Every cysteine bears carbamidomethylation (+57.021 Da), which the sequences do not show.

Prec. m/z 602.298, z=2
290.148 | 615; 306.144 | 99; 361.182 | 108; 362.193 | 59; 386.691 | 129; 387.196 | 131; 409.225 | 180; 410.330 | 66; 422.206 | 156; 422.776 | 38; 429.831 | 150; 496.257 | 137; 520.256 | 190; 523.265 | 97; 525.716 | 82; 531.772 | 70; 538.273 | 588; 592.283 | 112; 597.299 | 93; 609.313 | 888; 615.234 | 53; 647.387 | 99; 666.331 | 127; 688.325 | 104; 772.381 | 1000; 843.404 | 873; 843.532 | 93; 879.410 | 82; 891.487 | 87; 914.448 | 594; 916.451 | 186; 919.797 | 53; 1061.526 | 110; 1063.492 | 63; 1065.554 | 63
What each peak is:
409.23	y3 +HPR
538.27	y4 +E
609.31	y5 +A
772.38	y6 +Y
386.69	y6^2
843.40	y7 +A
422.21	y7^2
914.45	y8 +A
1061.53	y9 +F
290.15	b3 +AAF
361.18	b4 +A
666.33	b7 +AYA
520.26	y4-H2O
592.28	y5-NH3
306.14	int. AAY
Peptide candidates:
- AAFAAYAEHPR, probability 99%
Mods: none | Formula: C55H78N16O15 | Calculated mass: 1202.5833 Da | Share of listed intensity explained: 76% | Bond coverage: 7 of 10 | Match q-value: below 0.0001 | Protein: Glycerophosphotransferase-related protein (CCNA_01225, A0A0H3C7F6) | Residues: 245-255 | Taxon: Caulobacter vibrioides | Measured neutral mass: 1202.581 Da

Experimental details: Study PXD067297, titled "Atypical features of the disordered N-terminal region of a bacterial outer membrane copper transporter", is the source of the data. Organism: Caulobacter vibrioides NA1000. Sample details: strain: NA1000; medium: PYE. The peptides come from proteins digested with trypsin. The mass spectrometer was timsTOF Pro.